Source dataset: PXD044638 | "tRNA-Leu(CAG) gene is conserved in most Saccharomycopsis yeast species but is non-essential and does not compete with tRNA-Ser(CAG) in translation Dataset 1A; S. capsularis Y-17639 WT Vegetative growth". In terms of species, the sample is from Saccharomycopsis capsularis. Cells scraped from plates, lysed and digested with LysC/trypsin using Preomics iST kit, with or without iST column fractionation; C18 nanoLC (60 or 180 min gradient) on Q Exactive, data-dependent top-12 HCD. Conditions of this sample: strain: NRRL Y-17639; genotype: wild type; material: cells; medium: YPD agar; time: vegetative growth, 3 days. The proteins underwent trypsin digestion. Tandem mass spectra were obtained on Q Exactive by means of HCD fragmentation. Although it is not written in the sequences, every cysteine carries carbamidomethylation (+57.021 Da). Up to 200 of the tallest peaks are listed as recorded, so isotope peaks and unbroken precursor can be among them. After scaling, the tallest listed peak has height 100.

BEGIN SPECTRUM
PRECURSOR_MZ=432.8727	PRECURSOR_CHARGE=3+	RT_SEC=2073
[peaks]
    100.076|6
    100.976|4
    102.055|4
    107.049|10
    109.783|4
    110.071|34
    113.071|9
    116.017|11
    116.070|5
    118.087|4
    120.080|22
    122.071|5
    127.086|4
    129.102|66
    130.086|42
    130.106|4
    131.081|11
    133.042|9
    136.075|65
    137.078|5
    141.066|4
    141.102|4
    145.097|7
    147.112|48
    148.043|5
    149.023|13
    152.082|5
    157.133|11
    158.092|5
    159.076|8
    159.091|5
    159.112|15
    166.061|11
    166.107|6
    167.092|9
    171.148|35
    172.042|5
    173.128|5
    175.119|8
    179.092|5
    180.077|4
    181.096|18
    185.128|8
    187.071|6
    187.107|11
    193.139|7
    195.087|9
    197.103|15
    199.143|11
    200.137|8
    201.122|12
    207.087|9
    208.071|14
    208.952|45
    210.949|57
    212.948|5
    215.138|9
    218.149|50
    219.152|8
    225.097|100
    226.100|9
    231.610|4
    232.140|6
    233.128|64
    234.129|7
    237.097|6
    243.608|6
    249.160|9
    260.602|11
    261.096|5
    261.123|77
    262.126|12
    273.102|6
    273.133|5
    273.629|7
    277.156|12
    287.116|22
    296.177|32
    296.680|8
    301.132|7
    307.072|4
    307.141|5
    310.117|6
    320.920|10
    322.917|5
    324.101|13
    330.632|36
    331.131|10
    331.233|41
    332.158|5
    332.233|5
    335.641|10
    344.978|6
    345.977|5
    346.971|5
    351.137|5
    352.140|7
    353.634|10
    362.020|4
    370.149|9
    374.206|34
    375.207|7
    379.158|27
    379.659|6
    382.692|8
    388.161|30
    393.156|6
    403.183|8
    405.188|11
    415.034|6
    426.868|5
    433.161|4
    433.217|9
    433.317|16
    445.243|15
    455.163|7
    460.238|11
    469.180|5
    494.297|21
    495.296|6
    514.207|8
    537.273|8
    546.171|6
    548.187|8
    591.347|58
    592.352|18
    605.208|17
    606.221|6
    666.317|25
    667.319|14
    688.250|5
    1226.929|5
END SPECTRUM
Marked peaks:
147.112	y1 +K
218.149	y2 +A
331.233	y3 +L
494.297	y4 +Y
591.347	y5 +P
296.177	y5^2
225.097	b2 +SH
388.161	b3 +Y
548.187	b4 +C
605.208	b5 +G
353.634	b6^2 +T
129.102	y1-18
130.086	y1-17
200.137	y2-18
201.122	y2-17
207.087	b2-18
370.149	b3-18
688.250	b6-18
393.156	b7-18^2
197.103	a2
426.868	precursor-18^3
374.206	internal-PYL
445.243	internal-PYLA
110.071	imm. H
133.042	imm. C(cam)
136.075	imm. Y
130.106	y1-18+i
137.078	imm. Y+i
219.152	y2+i
226.100	b2+i
296.680	y5^2+i
332.233	y3+i
375.207	internal-PYL+i
495.296	y4+i
592.352	y5+i
Sequence: SHYCGTPYLAK
Confidence: 99%
Modifications: only the fixed ones; Chemical formula: C58H85N15O17S; Theoretical neutral mass: 1295.5969 Da; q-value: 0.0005; Protein match: Vacuolar protein sorting-associated protein 1 (DASC09_013730, A0AAV5QIS5); Protein positions: 286-296; Measured neutral mass: 1295.596 Da; Order not fixed by the main ion series: S1-H2